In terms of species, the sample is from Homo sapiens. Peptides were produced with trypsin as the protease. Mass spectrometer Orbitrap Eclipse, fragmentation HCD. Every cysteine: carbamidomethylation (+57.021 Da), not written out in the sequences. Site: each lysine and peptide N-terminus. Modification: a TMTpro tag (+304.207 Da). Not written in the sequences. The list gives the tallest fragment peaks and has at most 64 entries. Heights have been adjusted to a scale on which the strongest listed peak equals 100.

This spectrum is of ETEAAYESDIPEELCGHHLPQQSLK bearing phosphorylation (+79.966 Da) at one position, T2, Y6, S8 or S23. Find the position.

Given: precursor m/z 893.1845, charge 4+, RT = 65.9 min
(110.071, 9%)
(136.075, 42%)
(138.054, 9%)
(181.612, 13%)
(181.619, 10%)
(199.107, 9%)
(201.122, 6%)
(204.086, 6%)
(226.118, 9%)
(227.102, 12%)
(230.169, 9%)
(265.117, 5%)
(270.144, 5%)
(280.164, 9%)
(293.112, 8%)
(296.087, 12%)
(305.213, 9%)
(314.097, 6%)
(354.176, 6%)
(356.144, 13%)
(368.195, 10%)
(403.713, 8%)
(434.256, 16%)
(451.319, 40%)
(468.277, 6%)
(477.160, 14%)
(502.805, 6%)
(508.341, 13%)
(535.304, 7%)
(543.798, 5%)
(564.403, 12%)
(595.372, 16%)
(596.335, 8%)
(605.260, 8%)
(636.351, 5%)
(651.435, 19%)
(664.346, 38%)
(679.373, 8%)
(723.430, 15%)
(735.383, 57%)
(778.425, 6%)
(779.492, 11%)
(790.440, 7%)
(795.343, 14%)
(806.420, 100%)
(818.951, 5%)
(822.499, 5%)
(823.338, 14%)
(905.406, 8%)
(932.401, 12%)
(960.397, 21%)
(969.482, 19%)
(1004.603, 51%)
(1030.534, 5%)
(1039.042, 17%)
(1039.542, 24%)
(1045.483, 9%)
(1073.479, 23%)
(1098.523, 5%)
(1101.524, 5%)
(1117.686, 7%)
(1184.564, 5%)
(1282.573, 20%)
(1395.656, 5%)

Site: S8. Peptide: ETEAAYES[Phospho]DIPEELCGHHLPQQSLK. The assignment to S8 agrees with b6 at 969.482 and b7 at 1098.523, while the assignment to Y6 does not. b3 at 664.346, b4 at 735.383 and b5 at 806.420 will fit S8 but will not fit T2. Take y3 at 651.435, y6 at 1004.603 and y15++ at 1039.042: this evidence fits S8 and not S23.

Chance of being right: 0.99
Fragment ions:
806.420,b5
735.383,b4
1004.603,y6
136.075,immonium Y
451.319,y1
664.346,b3
1039.542,y15++ 13C
1282.573,b9-H3PO4
969.482,b6
651.435,y3
1039.042,y15++
434.256,b1
356.144,int. PEE
227.102,int. PE
564.403,y2
779.492,y4
110.071,immonium H
305.213,tag ion
199.107,int. PE-CO
226.118,int. PQ
293.112,int. YE
1117.686,y7
535.304,b2
354.176,int. PQQ
502.805,y6++
778.425,a5
201.122,int. SL
1098.523,b7
1030.534,y15-NH3++
636.351,a3
265.117,int. YE-CO
1395.656,b10-H3PO4